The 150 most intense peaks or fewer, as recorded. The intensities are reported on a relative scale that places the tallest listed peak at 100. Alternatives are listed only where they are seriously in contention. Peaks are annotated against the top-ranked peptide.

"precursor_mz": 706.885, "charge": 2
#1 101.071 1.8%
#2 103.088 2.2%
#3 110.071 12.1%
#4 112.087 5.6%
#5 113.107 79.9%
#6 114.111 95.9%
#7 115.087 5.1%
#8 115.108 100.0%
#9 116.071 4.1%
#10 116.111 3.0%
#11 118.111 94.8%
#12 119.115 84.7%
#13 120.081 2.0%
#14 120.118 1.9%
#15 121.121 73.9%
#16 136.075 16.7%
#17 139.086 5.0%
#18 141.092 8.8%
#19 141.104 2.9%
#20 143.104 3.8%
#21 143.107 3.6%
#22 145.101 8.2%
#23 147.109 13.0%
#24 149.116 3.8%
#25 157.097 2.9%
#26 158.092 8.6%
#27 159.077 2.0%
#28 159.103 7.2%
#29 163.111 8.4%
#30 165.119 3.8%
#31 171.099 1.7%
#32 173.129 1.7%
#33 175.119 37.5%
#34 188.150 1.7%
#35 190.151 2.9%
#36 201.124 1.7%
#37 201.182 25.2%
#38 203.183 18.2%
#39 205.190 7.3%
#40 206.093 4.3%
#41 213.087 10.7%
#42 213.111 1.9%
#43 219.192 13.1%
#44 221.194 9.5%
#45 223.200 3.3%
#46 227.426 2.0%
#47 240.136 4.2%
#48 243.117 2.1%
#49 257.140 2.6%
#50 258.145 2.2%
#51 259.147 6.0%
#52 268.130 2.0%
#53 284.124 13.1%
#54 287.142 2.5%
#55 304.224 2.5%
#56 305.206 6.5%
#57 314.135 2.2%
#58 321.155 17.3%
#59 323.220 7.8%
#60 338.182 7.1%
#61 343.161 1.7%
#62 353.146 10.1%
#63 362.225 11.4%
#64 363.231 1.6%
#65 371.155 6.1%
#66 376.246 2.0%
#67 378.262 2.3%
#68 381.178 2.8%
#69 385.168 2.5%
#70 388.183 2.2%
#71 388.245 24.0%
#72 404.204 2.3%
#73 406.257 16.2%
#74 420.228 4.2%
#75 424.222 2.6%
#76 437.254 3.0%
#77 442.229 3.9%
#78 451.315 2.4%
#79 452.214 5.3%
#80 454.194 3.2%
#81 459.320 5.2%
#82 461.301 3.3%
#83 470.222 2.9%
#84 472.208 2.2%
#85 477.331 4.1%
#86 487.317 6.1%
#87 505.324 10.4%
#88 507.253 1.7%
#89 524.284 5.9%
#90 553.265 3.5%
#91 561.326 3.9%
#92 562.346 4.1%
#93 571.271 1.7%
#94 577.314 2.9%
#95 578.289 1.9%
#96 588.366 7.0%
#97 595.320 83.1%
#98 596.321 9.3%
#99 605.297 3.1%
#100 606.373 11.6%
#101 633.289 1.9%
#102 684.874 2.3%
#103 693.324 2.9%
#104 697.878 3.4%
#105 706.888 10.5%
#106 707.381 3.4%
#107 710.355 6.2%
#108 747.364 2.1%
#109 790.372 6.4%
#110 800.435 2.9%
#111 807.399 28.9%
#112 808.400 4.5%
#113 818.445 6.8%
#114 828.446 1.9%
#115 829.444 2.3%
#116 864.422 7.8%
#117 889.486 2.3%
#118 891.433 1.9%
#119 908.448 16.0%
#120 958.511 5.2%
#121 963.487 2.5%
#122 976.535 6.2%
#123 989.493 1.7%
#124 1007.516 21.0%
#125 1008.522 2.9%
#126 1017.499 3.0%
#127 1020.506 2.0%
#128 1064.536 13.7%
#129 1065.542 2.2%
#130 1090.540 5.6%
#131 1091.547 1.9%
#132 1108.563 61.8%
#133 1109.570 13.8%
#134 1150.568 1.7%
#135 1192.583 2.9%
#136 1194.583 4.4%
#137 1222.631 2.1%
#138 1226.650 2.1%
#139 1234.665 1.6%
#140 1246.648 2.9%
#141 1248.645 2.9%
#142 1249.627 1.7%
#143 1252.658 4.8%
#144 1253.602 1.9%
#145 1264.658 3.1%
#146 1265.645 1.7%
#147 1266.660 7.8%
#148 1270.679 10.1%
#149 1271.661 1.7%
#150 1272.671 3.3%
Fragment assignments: 175.119 y1 +R, 338.182 y2 +Y, 437.254 y3 +V, 524.284 y4 +S, 595.320 y5 +A, 710.355 y6 +D, 807.399 y7 +P, 404.204 y7++, 908.448 y8 +T, 1007.516 y9 +V, 406.257 b1 +[+304.2054]-T, 505.324 b2 +V, 606.373 b3 +T, 818.445 b5 +PD, 889.486 b6 +A, 976.535 b7 +S, 158.092 y1-NH3, 321.155 y2-NH3, 420.228 y3-NH3, 507.253 y4-NH3, 577.314 y5-H2O, 578.289 y5-NH3, 693.324 y6-NH3, 790.372 y7-NH3, 891.433 y8-NH3, 989.493 y9-H2O, 487.317 b2-H2O, 588.366 b3-H2O, 800.435 b5-H2O, 958.511 b7-H2O, 378.262 a1, 477.331 a2, 697.878 precursor-H2O++, 706.888 precursor++, 159.077 AS internal, 173.129 VT-CO internal, 201.124 VT internal, 213.087 PD internal, 240.136 ASV-H2O internal, 258.145 ASV internal, 284.124 PDA internal, 314.135 TPD internal, 371.155 PDAS internal, 385.168 TPDA internal, 470.222 PDASV internal, 633.289 PDASVY internal, 112.087 immonium R-NH3, 136.075 immonium Y, 113.107 reporter ion, 114.111 reporter ion, 115.108 reporter ion, 116.111 reporter ion, 118.111 reporter ion, 119.115 reporter ion, 120.118 reporter ion, 121.121 reporter ion, 596.321 y5 isotope, 808.400 y7 isotope, 1008.522 y9 isotope
Assignment: [+304.2054]-TVTPDASVYR
Confidence: high
PTMs: an iTRAQ 8-plex tag on the N-terminus; Formula: C55[13C]7H101N16[15N]O20; Calculated mass: 1411.7614 Da; Matched intensity: 66%; Bond coverage: 9 of 9; Taxon: Capra hircus; Measured neutral mass: 1411.755 Da; Residues whose order the peaks leave open: none

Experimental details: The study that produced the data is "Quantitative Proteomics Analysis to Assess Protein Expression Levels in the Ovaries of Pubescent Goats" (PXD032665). Derived from Capra hircus. Conditions of this sample: strain: Anhui white goat; material: ovary; itraq mix: prepubertal and pubertal ovaries. Cleavage enzyme: trypsin. Spectra were acquired on Q Exactive HF.